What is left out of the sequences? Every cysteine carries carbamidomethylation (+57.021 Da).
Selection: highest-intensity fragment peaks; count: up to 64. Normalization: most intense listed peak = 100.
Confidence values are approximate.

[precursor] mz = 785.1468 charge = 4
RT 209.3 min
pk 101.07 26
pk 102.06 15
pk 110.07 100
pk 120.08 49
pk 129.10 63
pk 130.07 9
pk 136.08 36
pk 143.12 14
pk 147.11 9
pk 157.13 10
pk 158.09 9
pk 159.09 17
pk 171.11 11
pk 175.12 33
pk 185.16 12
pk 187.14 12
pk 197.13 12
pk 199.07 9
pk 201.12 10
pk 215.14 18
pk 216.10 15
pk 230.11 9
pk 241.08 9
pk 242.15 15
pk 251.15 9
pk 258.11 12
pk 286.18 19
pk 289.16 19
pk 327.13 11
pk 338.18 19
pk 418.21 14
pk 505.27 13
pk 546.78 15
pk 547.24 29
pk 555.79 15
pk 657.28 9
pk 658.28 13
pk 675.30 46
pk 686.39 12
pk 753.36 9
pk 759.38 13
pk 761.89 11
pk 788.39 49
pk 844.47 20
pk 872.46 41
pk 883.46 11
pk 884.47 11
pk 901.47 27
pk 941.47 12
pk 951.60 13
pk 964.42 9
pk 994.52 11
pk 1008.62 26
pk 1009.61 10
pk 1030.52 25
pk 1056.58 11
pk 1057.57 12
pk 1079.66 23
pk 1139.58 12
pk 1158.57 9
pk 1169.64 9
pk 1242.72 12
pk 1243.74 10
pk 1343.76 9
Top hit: SSKLTKDFSALESQLQDTQELLQEENR
Est. probability: 90%
Next best: -
Formula: C132H217N37O51; Monoisotopic mass: 3136.5524 Da; Share of listed intensity explained: 34%; Bond coverage: 11 of 26; From protein: Myosin-9 (MYH9, P35579); Protein positions: 1296-1322; Taxon: Homo sapiens; Precursor neutral mass: 3136.558 Da; Residues whose order the peaks leave open: S1-S9, A10-Q14, L15-T18
Matched peaks: imm Q at 101.07, imm E at 102.06, imm F at 120.08, y1-NH3 at 158.09, y1 at 175.12, y2 at 289.16, y3 at 418.21, y4 at 547.24, y5-NH3 at 658.28, y5 at 675.30, b14++ at 761.89, y6 at 788.39, y7-H2O at 883.46, y7-H2O iso1 at 884.47, y7 at 901.47, b9 at 994.52, y8 at 1030.52, y9 at 1158.57

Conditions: The sample was taken from Homo sapiens. Primary human peripheral blood mononuclear cells were activated inflammatorily, and some were further treated with dexamethasone to study proteome changes caused by inflammation and counter-regulation by the drug. This dataset holds the cytoplasmic protein fractions of stimulated cells from three donors, each measured in several parts with duplicate injections. Conditions of this sample: material: peripheral blood mononuclear cells; treatment: inflammatory stimulation; extract: cytoplasmic protein fraction; method: Q Exactive, shotgun LC-MS/MS. Peptides were produced with trypsin as the protease. Which fragmentation method? HCD.